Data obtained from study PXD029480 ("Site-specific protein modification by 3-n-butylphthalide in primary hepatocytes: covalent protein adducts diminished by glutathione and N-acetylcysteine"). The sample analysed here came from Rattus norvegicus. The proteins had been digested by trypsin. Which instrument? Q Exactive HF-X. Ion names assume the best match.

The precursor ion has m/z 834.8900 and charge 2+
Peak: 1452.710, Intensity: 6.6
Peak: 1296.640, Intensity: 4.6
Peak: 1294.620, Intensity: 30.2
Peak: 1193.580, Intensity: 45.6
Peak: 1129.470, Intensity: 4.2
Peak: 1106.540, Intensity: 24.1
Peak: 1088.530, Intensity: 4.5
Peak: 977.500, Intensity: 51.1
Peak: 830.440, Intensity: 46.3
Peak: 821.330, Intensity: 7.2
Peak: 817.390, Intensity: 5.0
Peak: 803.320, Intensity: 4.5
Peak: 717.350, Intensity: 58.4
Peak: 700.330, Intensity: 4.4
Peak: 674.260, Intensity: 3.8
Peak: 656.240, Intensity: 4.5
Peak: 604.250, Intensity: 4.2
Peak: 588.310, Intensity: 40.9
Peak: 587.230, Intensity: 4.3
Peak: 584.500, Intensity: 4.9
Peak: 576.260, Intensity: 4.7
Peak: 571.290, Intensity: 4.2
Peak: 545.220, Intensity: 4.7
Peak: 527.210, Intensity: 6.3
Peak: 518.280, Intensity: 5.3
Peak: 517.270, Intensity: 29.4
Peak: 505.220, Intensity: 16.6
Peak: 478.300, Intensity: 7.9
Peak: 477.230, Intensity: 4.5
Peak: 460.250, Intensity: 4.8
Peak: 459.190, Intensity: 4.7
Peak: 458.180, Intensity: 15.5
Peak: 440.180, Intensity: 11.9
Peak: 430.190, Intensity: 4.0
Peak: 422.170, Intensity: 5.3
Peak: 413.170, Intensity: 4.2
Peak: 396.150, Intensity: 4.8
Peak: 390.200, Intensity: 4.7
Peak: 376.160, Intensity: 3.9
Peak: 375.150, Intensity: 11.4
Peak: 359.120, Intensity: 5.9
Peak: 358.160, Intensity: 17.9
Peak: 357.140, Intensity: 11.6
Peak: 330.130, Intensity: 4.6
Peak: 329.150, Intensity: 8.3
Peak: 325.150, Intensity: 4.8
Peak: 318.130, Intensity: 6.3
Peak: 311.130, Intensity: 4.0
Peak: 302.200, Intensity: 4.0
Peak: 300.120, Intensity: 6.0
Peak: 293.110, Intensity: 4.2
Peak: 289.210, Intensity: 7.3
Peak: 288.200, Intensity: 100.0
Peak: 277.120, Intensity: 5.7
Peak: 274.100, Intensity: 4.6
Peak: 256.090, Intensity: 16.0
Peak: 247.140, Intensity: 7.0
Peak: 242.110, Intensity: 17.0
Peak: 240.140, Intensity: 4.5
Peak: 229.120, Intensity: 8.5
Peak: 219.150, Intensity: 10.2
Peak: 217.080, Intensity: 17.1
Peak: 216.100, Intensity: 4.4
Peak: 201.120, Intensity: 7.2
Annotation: {"288.200": "y2", "460.250": "y4", "517.270": "y5", "588.310": "y6", "717.350": "y7", "830.440": "y8", "977.500": "y9", "1106.540": "y10", "1193.580": "y11", "1294.620": "y12", "1452.710": "y14", "217.080": "b2", "274.100": "b3", "375.150": "b4", "571.290": "y6-NH3", "700.330": "y7-NH3", "1088.530": "y10-H2O", "256.090": "b3-H2O", "357.140": "b4-H2O", "458.180": "b5-H2O", "545.220": "b6-H2O", "674.260": "b7-H2O", "821.330": "b8-H2O", "300.120": "int(TSE-H2O)", "318.130": "int(TSE)", "390.200": "int(EFI)", "477.230": "int(SEFI)"}
Peptide call: DTGTTSEFIEAGGDIR, probability 0.99
Mods: none | Calculated monoisotopic mass: 1667.7639 Da | Precursor error: +1.0 ppm | Matched intensity: 70% | Bonds covered: 12 of 15 | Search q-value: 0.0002 | Protein match: Fibrinogen alpha chain (Fga, P06399) | Location: 21-36 | Measured neutral mass: 1667.765 Da | Order not fixed by the main ion series: D1-T2, G13-D14, I15-R16